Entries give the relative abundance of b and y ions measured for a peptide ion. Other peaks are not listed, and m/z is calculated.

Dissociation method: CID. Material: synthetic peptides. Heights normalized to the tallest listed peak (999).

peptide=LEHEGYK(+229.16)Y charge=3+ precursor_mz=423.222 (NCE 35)
182.081	120	y1
270.173	20	y2^2
351.705	40	y3^2
365.164	20	b6^2
380.193	10	b3
509.235	10	b4
513.266	20	y6^2
539.339	80	y2
543.793	999	b7^2
577.788	20	y7^2
729.320	10	b6

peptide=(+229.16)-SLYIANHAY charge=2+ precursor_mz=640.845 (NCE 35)
390.177	50	y3
430.286	10	b2
504.220	20	y4
514.790	789	b7^2
550.309	999	b8^2
575.257	30	y5
593.350	40	b3
706.434	80	b4
777.471	100	b5
891.514	340	b6
1028.573	20	b7

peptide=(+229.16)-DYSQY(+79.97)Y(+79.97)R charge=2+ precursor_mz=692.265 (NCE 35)
345.197	639	b1
418.149	50	y2
508.260	370	b2
520.170	30	y6^2
595.292	160	b3
661.178	999	y3
723.351	140	b4
789.237	20	y4
876.269	350	y5
966.381	130	b5
1039.332	559	y6
1209.410	160	b6

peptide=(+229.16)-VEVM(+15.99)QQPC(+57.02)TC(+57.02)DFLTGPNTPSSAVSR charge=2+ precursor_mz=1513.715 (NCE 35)
458.281	90	b2
519.289	30	y5
557.350	120	b3
606.321	10	y6
643.839	20	y13^2
703.373	220	y7
704.385	70	b4
717.373	20	y14^2
804.421	100	y8
832.444	70	b5
918.464	30	y9
960.502	350	b6
985.441	10	y18^2
1015.517	300	y10
1033.967	10	y19^2
1057.555	20	b7
1072.538	549	y11
1097.996	20	y20^2
1173.586	360	y12
1217.586	40	b8
1235.543	60	y22^2
1285.078	30	y23^2
1286.670	190	y13
1318.633	70	b9
1349.599	50	y24^2
1433.738	999	y14
1478.664	50	b10
1548.765	100	y15
1593.691	360	b11
1708.796	110	y16
1740.759	90	b12
1809.844	70	y17
1853.843	120	b13
1954.891	120	b14
1969.874	40	y18

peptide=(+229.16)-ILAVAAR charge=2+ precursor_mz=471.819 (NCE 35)
175.119	558	y1
244.153	29	y5^2
246.156	44	y2
300.695	132	y6^2
317.193	88	y3
343.254	720	b1
416.262	118	y4
456.338	382	b2
487.299	279	y5
527.375	411	b3
600.383	999	y6
626.444	676	b4
697.481	808	b5
768.518	764	b6